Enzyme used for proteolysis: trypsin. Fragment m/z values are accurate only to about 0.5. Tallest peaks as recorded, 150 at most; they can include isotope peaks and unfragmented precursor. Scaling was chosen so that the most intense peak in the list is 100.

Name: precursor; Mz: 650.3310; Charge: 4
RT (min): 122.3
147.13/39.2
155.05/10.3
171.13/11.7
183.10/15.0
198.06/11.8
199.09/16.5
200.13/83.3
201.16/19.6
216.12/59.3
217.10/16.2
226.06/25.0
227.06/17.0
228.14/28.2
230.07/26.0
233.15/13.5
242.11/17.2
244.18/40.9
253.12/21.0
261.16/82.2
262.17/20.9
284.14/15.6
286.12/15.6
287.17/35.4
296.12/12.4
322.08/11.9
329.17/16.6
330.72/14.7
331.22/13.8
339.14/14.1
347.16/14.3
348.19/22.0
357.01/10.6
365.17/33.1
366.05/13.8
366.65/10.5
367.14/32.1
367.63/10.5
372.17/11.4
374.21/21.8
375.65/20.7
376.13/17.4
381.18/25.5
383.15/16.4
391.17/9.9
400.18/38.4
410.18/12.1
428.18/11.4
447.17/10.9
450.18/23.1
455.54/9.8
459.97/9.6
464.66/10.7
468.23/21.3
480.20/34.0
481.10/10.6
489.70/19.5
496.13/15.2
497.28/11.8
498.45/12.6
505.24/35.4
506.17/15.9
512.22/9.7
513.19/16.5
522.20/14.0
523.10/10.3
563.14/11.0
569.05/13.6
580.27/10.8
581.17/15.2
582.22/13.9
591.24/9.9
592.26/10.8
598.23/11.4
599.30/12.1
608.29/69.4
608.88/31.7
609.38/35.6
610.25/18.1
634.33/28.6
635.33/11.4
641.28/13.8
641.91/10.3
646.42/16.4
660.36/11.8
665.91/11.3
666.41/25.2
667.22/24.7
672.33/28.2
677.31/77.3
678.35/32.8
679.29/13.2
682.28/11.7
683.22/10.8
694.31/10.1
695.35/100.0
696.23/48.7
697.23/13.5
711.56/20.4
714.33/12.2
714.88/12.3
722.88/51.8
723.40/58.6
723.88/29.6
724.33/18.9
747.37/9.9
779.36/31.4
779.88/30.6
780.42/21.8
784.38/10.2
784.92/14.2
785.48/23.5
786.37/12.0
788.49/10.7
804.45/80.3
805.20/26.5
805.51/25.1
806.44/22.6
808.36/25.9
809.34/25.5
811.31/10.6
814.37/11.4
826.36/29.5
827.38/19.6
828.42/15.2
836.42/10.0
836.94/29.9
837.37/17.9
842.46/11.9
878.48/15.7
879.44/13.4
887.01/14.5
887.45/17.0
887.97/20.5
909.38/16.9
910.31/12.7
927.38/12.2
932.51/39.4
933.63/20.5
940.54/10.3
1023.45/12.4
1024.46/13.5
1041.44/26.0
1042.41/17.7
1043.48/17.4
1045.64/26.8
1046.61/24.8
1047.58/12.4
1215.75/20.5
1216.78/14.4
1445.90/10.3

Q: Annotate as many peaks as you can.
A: y1 +K = 147.13; y2 +N = 261.16; y3 +L = 374.21; y4 +M = 505.24; y5 +E = 634.33; y6 +I = 747.37; y7 +G = 804.45; y8 +K = 932.51; y9 +L = 1045.64; y11 +GL = 1215.75; y12++ +D = 665.91; y13++ +N = 722.88; y14++ +I = 779.36; y15++ +N = 836.42; y16++ +T = 887.01; b2 +NI = 228.14; b3 +H = 365.17; b3++ = 183.10; b4 +D = 480.20; b5 +Q = 608.29; b6 +S = 695.35; b7 +M = 826.36; b8 +T = 927.38; b9 +N = 1041.44; b3-H2O = 347.16; b5-NH3 = 591.24; b6-H2O = 677.31; b7-H2O = 808.36; b8-H2O = 909.38; b9-H2O = 1023.45; b9-NH3 = 1024.46; a2 = 200.13; b3-NH3 or b6++ = 348.19; b4 13C = 481.10; y4 13C = 506.17; y5 13C = 635.33; b6-H2O 13C = 678.35; b6 13C = 696.23; b7 13C = 827.38; b8-H2O 13C = 910.31; y8 13C = 933.63; b9 13C = 1042.41; y11 13C = 1216.78

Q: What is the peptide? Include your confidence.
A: NIHDQSMTNINDGLLKGIEMLNK (firm, 99%)

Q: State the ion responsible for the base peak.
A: m/z: 695.35 | Ion: b6 | Description: the first 6 residues (NIHDQS), charge 1+

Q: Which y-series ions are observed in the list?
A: y1, y2, y3, y4, y5, y6, y7, y8, y9, y11, y12, y13, y14, y15 and y16.